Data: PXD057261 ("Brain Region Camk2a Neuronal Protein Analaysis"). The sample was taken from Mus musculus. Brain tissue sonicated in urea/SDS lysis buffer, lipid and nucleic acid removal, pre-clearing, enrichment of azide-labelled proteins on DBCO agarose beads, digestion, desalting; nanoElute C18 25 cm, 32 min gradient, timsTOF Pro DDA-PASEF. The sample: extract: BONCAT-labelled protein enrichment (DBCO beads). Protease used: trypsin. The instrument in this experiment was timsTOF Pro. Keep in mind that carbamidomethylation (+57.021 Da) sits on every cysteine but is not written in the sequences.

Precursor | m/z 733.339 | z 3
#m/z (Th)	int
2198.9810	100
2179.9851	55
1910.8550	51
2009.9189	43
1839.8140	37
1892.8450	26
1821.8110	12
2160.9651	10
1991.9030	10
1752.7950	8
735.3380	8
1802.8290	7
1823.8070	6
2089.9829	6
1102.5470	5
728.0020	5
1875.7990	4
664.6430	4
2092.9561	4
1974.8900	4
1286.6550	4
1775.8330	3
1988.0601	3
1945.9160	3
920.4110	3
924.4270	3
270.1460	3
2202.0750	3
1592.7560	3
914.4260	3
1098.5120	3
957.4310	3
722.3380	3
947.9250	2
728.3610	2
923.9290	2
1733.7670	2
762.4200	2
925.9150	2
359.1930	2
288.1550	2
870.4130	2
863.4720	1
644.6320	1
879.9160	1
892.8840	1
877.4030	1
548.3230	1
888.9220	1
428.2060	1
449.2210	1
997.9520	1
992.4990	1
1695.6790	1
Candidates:
1. ISSAHDCISFM[Oxidation]QAGCELKK, probability 60%
2. another sequence or form, probability 40%
Observed mass: 2196.995 Da
Interpreted peaks: 270.15 b3-H2O, 288.16 b3, 359.19 b4, 920.41 y15²⁺, 1821.81 y15-H2O, 1839.81 y15, 1892.85 y16-H2O, 1910.86 y16